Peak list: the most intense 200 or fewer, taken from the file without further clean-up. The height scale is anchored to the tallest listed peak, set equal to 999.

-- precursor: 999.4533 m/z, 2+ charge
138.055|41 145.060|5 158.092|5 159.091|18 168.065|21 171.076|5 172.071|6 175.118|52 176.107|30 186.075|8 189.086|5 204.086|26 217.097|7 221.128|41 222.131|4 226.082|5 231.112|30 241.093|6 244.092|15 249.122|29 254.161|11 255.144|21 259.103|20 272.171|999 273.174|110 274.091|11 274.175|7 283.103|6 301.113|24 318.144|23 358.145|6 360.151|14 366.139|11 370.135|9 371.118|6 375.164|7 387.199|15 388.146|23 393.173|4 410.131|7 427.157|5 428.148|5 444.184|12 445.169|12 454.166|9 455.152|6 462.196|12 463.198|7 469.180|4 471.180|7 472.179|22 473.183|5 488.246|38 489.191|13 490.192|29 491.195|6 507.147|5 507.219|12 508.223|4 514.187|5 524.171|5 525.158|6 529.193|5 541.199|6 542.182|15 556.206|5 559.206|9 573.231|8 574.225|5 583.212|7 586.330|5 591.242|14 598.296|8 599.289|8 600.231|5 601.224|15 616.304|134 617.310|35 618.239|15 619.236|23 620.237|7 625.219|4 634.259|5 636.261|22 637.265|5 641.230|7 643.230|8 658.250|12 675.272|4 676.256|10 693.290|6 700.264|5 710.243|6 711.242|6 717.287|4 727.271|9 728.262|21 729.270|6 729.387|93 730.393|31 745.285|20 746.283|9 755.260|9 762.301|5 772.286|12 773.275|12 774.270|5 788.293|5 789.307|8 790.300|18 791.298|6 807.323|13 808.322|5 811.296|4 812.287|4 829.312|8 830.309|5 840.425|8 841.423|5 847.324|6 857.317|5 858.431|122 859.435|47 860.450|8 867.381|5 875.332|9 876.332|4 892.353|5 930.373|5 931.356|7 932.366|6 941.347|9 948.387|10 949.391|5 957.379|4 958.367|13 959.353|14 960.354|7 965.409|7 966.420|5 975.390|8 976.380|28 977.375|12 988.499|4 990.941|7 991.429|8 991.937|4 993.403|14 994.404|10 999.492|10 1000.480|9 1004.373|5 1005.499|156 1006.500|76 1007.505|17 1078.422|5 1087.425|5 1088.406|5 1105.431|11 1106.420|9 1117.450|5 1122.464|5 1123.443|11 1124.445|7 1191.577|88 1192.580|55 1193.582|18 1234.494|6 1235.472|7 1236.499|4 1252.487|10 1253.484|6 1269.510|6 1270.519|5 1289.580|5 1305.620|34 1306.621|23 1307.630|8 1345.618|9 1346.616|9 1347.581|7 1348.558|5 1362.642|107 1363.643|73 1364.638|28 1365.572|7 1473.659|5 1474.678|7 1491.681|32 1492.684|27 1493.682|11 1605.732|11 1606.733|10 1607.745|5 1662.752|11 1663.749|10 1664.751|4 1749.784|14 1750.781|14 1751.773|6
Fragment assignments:
272.171: y2
1005.499: y8
616.304: y5
858.431: y7
273.174: y2 isotope
1362.642: y11
729.387: y6
1191.577: y9
1006.500: y8 isotope
1363.643: y11 isotope
1192.580: y9 isotope
175.118: y1
859.435: y7 isotope
221.128: a2
488.246: y4
617.310: y5 isotope
1305.620: y10
1491.681: y12
730.393: y6 isotope
231.112: b2-H2O
249.122: b2
490.192: b5-NH3
976.380: b9-NH3
1364.638: y11 2nd isotope
1492.684: y12 isotope
301.113: int(GNE)
318.144: b3-H2O
1306.621: y10 isotope
619.236: b6-NH3
388.146: int(SGNE)
636.261: b6
255.144: y2-NH3
259.103: int(SGN)
159.091: W immonium
1193.582: y9 2nd isotope
790.300: b8-NH3
1007.505: y8 2nd isotope
387.199: y3
244.092: int(NE)
993.403: b9
1749.784: y15
1750.781: y15 isotope
360.151: int(TSGN)
807.323: b8
977.375: b9-NH3 isotope
507.219: b5
254.161: y2-H2O
1493.682: y12 2nd isotope
1123.443: b10-NH3
1662.752: y14
1605.732: y13
676.256: b7-NH3
1663.749: y14 isotope
1252.487: b11-NH3
1606.733: y13 isotope
994.404: b9 isotope
1345.618: y11-NH3
1346.616: y11-NH3 isotope
975.390: b9-H2O
598.296: y5-H2O
840.425: y7-H2O
1307.630: y10 2nd isotope
274.175: y2 2nd isotope
1365.572: b12-NH3
965.409: a9
1124.445: b10-NH3 isotope
463.198: int(WFE)
375.164: b4-H2O
990.941: parent-NH3(2+)
620.237: b6-NH3 isotope
172.071: int(GN)
283.103: int(GNE-H2O)
1751.773: y15 2nd isotope
693.290: b7
1269.510: b11
791.298: b8-NH3 isotope
1253.484: b11-NH3 isotope
491.195: b5-NH3 isotope
241.093: int(SGN-H2O)
189.086: int(TS)
637.265: b6 isotope
808.322: b8 isotope
1607.745: y13 2nd isotope
1270.519: b11 isotope
1122.464: b10-H2O
841.423: y7-H2O isotope
145.060: int(SG)
226.082: int(NE-H2O)
171.076: int(TS-H2O)
966.420: a9 isotope
158.092: y1-NH3
1664.751: y14 2nd isotope
222.131: a2 isotope
508.223: b5 isotope
393.173: b4
675.272: b7-H2O
Putative peptide: FTSGNEGNWFEIQTDPR
P(correct): 99%
Not ruled out: none found
Modified residues: none | Intensity explained: 78% | Cleavages seen: 15 of 16 | Source protein: Desmoglein-3 (DSG3, P32926) | Location: 307-323 | Organism: Homo sapiens | Order not shown by the fragments: F1-T2

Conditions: Organism of origin: Homo sapiens. Conditions of this sample: material: serum antibodies; extract: desmoglein affinity-purified (bound) fraction; method: LC-MS/MS, Q Exactive Plus. Fragmentation was carried out by HCD.